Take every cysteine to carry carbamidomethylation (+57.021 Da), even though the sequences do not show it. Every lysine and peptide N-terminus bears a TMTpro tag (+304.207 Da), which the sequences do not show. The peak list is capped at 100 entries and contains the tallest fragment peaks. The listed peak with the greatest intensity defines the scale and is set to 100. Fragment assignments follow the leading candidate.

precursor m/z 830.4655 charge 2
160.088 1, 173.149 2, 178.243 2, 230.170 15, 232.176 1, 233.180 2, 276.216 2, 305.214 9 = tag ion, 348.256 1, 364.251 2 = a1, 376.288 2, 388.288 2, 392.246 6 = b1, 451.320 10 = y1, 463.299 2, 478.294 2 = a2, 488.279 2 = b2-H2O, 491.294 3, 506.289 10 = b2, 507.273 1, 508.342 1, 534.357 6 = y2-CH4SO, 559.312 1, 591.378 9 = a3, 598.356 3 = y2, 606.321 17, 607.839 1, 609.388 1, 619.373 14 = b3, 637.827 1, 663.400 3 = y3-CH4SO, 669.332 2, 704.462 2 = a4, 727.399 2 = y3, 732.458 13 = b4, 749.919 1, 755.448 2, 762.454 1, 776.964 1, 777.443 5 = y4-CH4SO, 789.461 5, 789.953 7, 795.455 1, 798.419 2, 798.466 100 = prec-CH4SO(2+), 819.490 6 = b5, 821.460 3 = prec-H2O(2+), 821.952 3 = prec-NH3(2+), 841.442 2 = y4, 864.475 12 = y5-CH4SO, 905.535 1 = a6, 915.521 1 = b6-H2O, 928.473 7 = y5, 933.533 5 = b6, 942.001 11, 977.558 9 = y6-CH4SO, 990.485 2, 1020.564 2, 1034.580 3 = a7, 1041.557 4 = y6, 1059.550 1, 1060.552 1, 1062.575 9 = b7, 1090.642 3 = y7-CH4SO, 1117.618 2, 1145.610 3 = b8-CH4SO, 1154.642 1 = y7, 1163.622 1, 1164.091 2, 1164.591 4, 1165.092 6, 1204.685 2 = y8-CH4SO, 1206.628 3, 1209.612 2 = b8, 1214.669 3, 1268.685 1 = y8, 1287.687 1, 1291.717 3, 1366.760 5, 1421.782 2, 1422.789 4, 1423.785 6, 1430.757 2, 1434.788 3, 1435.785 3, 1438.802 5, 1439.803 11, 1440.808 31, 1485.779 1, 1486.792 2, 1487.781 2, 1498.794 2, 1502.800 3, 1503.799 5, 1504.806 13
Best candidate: SNILSNEM[+15.9949]K
Probability: 99%
Other candidates: none
Theoretical neutral mass: 1658.9159 Da
Matched intensity: 55%
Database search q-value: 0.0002
Protein: Structural maintenance of chromosomes protein 4 (SMC4, Q9NTJ3)
Position in protein: 355-363
Precursor neutral mass: 1658.916 Da

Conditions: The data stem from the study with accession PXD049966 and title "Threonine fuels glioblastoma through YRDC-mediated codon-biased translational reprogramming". The specimen is from Homo sapiens. The digestion used trypsin. The spectra come from Orbitrap Fusion Lumos, and fragmentation was by HCD.